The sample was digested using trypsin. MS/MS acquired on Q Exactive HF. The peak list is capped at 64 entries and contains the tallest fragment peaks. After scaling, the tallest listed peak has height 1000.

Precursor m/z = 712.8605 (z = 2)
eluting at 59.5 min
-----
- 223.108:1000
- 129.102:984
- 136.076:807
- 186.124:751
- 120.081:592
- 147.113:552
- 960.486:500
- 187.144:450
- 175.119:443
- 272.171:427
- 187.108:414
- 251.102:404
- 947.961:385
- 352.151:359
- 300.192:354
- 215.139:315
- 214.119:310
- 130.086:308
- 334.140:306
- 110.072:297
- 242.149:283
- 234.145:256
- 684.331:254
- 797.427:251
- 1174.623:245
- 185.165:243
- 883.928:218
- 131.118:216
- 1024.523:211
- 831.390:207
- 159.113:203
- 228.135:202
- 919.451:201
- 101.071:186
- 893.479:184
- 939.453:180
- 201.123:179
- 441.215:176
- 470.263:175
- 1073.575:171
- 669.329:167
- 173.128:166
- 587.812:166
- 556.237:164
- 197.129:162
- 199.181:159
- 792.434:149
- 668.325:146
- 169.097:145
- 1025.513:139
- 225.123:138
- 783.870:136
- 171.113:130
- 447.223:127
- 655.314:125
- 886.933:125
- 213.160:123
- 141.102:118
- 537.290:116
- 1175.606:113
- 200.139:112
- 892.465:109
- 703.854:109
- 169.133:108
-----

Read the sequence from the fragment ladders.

Charge 2+ and m/z 712.8605 put the neutral mass of the precursor at 1423.706 Da.

y ladder, read from the C-terminal end, beginning with water plus a proton (19.018):
y1 147.113: +128.095 = K
y3 441.215: +294.102 = a gap consistent with F + M(+15.99), or M + Y
y4 556.237: +115.022 = D
y5 684.331: +128.094 = K
y6 797.427: +113.096 = L/I
y7 960.486: +163.059 = Y
y8 1073.575: +113.089 = L/I
y9 1174.623: +101.048 = T
What remains between the final y ion and the whole peptide (MH+)? 250.09 = a gap consistent with S + Y

b series (read from the N-terminus; start 1.007, a proton):
b2 251.102: +250.095 = a gap consistent with S + Y
b3 352.151: +101.049 = T

These singly charged ions give only part of the sequence: [gap 250.095]TLYLKD[gap 294.102]K. Any L could be I.

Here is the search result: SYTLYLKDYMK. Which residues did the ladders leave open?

250.095 = SY (calculated 250.095)
294.102 = YM (calculated 294.104)
Total: 1423.706 Da calculated, 1423.706 Da from the precursor.

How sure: high, 99%
Labelled peaks:
129.102 → y1-H2O
130.086 → y1-NH3
136.076 → immonium Y
147.113 → y1
223.108 → a2
251.102 → b2
334.140 → b3-H2O
352.151 → b3
441.215 → y3
447.223 → b4-H2O
537.290 → y8²⁺
556.237 → y4
587.812 → y9²⁺
684.331 → y5
703.854 → p-H2O²⁺
797.427 → y6
960.486 → y7
1073.575 → y8
1174.623 → y9